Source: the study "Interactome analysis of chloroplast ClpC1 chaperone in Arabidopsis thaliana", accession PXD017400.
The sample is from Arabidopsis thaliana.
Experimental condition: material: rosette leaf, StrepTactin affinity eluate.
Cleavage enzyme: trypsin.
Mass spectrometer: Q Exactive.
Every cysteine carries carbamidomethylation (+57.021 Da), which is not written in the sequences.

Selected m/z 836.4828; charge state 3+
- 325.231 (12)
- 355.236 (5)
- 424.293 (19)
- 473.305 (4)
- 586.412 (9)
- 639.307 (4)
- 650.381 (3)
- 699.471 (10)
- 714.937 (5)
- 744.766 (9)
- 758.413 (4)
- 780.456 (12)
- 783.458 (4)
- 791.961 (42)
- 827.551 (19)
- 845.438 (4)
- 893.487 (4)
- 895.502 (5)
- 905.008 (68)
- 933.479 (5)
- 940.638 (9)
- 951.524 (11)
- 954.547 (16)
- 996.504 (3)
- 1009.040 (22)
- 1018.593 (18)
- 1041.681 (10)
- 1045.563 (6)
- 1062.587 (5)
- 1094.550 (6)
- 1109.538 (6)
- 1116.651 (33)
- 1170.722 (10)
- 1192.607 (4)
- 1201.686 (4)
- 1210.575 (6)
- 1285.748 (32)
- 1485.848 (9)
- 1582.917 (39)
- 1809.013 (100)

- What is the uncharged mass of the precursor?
  A neutral mass of 2506.427 Da follows from (m/z − 1.00728) × 3.

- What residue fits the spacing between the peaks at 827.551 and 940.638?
  Gap 113.087: leucine or isoleucine (L/I), residue mass 113.084.

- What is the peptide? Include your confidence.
  1) FQPVKVPEPTVDETIQILKGLR, secure

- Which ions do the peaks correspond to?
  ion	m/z
y5+	586.412
y7+	827.551
y8+	940.638
y9+	1041.681
y10+	1170.722
y11+	1285.748
y13+	1485.848
y14+	1582.917
y14++	791.961
y16+	1809.013
y16++	905.008
y17++	954.547
y18++	1018.593
y20++	1116.651
y20+++	744.766
y14-NH3++	783.458
internal IQI	355.236
internal PVKV	424.293